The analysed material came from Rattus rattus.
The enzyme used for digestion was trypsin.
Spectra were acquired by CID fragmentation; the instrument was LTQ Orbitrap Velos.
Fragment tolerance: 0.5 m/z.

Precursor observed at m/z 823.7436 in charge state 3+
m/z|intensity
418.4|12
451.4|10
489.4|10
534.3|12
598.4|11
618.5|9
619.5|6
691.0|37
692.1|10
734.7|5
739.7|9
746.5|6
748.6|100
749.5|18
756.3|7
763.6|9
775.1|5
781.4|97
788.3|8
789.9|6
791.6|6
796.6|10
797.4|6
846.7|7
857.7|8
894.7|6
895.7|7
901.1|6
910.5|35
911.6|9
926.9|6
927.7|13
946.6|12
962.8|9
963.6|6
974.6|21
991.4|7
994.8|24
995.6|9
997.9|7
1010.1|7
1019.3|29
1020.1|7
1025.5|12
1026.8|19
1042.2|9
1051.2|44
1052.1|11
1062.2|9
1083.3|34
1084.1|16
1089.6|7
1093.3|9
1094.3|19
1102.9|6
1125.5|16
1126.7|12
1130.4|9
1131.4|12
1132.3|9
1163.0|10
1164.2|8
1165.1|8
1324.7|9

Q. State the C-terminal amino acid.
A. Lysine, written K.

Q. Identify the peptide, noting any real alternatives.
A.
  [+304.2054]-LAEQAERYDDM[+15.9949]ASAM[+15.9949]K[+304.2054] | 99%

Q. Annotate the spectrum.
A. b(1) (418.4); y(1) (451.4); b(2) (489.4); y(2) (598.4); b(3) (618.5); b(9)^2 (691.0); b(4) (746.5); b(10)^2 (748.6); y(4) (756.3); b(12)^2 (857.7); b(13)^2 (901.1); y(13)^2 (926.9); b(14)-H2O^2 (927.7); b(6) (946.6); y(6) (974.6); y(14)^2 (991.4); b(15)^2 (1010.1); y(15)^2 (1026.8); y(7) (1089.6); b(7) (1102.9)

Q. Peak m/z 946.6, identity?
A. Identity of m/z 946.6: b(6) - the first 6 residues (LAEQAE), charge 1+.